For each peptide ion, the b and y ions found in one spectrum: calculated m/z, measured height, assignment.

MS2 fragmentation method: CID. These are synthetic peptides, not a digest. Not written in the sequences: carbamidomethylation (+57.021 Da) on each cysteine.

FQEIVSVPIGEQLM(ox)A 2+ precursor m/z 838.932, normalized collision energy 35
237.090 1 y2
276.134 1 b2
350.174 1 y3
405.177 1 b3
478.233 1 y4
518.261 2 b4
607.276 1 y5
617.329 6 b5
664.297 3 y6
704.361 4 b6
777.381 1 y7
803.430 48 b7
874.434 100 y8
900.483 1 b8
973.502 5 y9
1013.567 1 b9
1060.534 11 y10
1070.588 1 b10
1159.603 4 y11
1199.631 1 b11
1272.687 1 y12
1327.689 1 b12
1401.729 1 y13
1440.773 1 b13
1529.788 1 y14

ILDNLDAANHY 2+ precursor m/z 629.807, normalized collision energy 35
182.081 1 y1
227.175 16 b2
288.132 1 y5^2
319.140 6 y2
342.202 9 b3
402.188 1 y7^2
433.183 15 y3
456.245 17 b4
459.209 1 y8^2
504.220 27 y4
516.723 3 y9^2
539.270 14 b10^2
569.329 25 b5
573.265 11 y10^2
575.257 32 y5
684.356 14 b6
690.284 100 y6
755.393 6 b7
803.368 19 y7
826.430 4 b8
917.411 22 y8
940.473 2 b9
1032.438 97 y9
1077.532 1 b10
1145.522 7 y10

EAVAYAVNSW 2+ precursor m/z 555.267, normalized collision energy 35
201.087 9 b2
205.097 74 y1
292.129 26 y2
300.155 11 b3
371.193 21 b4
406.172 72 y3
505.241 70 y4
534.256 92 b5
576.278 86 y5
605.293 74 b6
704.361 90 b7
739.341 35 y6
810.378 19 y7
818.404 21 b8
905.436 100 b9
909.446 8 y8
980.484 14 y9

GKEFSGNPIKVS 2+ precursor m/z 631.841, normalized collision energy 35
186.124 2 b2
205.118 2 y2
303.648 1 b6^2
315.166 4 b3
329.200 1 y6^2
333.213 8 y3
360.669 1 b7^2
401.227 1 y8^2
409.196 1 b8^2
446.297 1 y4
462.235 4 b4
465.738 1 b9^2
474.761 1 y9^2
529.785 3 b10^2
539.282 1 y10^2
543.350 11 y5
549.267 3 b5
579.319 100 b11^2
603.330 1 y11^2
606.288 2 b6
657.393 1 y6
714.414 5 y7
720.331 10 b7
801.446 8 y8
817.384 1 b8
930.468 42 b9
948.515 11 y9
1058.563 15 b10
1077.557 12 y10
1157.631 1 b11

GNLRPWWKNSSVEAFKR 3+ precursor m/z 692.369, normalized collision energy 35
285.156 3 b3
303.214 4 y2
325.685 1 y5^2
362.698 1 b6^2
375.219 1 y6^2
418.735 3 y7^2
441.257 39 b4
450.282 10 y3
455.738 4 b7^2
462.251 5 y8^2
519.272 32 y9^2
519.785 32 b8^2
521.319 31 y4
538.310 3 b5
576.807 30 b9^2
583.320 23 y10^2
620.323 17 b10^2
650.362 61 y5
663.839 4 b11^2
676.359 8 y11^2
713.373 6 b12^2
724.389 34 b6
749.430 34 y6
769.399 4 y12^2
777.894 9 b13^2
813.413 7 b14^2
817.926 11 y13^2
836.462 45 y7
886.947 8 b15^2
895.976 7 y14^2
910.468 100 b7
923.495 62 y8
950.995 44 b16^2
952.518 17 y15^2
1009.540 2 y16^2
1037.537 77 y9
1038.563 79 b8
1152.606 3 b9
1165.632 5 y10
1239.638 1 b10
1326.670 1 b11
1351.712 1 y11
1425.739 1 b12
1554.781 1 b13
1625.818 1 b14
1772.887 1 b15

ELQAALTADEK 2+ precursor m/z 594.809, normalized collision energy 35
243.134 4 b2
276.155 5 y2
338.679 1 y6^2
371.193 7 b3
374.198 1 y7^2
391.182 19 y3
442.230 7 b4
462.219 31 y4
473.746 21 y9^2
513.267 13 b5
530.288 1 y10^2
563.267 100 y5
626.351 14 b6
676.351 91 y6
727.398 9 b7
747.388 54 y7
798.436 4 b8
818.425 52 y8
913.463 5 b9
946.484 19 y9
1042.505 2 b10
1059.568 1 y10

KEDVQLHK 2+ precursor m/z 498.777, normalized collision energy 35
147.113 7 y1
258.145 9 b2
284.172 13 y2
312.695 1 y5^2
357.195 6 b6^2
370.208 6 y6^2
373.172 14 b3
397.256 12 y3
425.725 19 b7^2
434.730 37 y7^2
472.240 38 b4
525.314 13 y4
600.299 9 b5
624.383 26 y5
713.383 24 b6
739.410 52 y6
850.442 74 b7
868.452 100 y7